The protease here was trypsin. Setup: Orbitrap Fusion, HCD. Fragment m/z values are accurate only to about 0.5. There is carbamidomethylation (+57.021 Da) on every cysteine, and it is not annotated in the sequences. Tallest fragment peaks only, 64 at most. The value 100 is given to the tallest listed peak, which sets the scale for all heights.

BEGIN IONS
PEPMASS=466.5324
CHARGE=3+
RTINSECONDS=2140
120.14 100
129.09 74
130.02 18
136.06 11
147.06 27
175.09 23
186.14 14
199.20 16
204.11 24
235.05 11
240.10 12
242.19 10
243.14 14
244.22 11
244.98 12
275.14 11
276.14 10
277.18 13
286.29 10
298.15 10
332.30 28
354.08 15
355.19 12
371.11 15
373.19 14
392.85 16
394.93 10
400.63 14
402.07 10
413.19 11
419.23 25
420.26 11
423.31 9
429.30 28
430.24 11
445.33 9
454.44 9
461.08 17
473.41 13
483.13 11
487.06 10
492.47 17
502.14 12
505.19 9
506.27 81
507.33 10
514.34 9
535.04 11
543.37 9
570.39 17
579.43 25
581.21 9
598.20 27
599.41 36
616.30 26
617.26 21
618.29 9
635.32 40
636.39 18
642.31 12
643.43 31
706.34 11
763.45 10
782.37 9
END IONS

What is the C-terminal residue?
Lysine, symbol K.

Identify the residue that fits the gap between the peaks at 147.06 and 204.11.
The difference is 57.05, which corresponds to glycine (G), residue mass 57.02.

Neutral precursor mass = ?
In daltons, 1396.575, from (m/z − 1.00728) × 3.

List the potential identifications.
EGGQEDFESSGAGK (0.99)

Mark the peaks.
120.14 [immonium F] | 506.27 [y6] | 129.09 [y1-H2O] | 635.32 [y7] | 332.30 [y4] | 147.06 [y1] | 598.20 [b6-H2O or b12²⁺] | 616.30 [b6] | 419.23 [y5] | 204.11 [y2] | 636.39 [y7+i] | 186.14 [y2-H2O] | 275.14 [y3] | 507.33 [y6+i] | 782.37 [y8]